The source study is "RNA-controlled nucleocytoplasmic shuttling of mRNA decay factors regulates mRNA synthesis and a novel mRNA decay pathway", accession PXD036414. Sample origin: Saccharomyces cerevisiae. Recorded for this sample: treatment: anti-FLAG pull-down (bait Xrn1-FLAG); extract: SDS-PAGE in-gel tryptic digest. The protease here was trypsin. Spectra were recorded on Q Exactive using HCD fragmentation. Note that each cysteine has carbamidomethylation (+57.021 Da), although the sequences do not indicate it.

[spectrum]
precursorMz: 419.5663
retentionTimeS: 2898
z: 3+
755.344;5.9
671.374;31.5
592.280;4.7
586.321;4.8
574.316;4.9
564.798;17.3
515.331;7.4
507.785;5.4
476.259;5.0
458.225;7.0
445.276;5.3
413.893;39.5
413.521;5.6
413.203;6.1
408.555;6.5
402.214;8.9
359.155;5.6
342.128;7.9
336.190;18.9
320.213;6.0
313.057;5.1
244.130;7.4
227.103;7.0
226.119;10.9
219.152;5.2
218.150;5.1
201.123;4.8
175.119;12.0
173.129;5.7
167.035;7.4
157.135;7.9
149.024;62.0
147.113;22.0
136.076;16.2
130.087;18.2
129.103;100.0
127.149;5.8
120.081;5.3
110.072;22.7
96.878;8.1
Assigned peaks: 129.103 y(1)-H2O | 130.087 y(1)-NH3 | 147.113 y(1) | 226.119 b(2)-H2O | 227.103 b(2)-NH3 | 244.130 b(2) | 336.190 y(6) 2+ | 342.128 b(3)-NH3 | 359.155 b(3) | 413.893 parent-NH3 3+ | 445.276 y(4) | 458.225 b(4) | 564.798 y(10) 2+ | 574.316 y(5) | 586.321 b(5) | 671.374 y(6)
Candidates: {"KDDVKPELANK": "98%"}
Molecular formula: C54H93N15O19
Error: -0.1 ppm
Matched intensity: 57%
Neutral mass: 1255.677 Da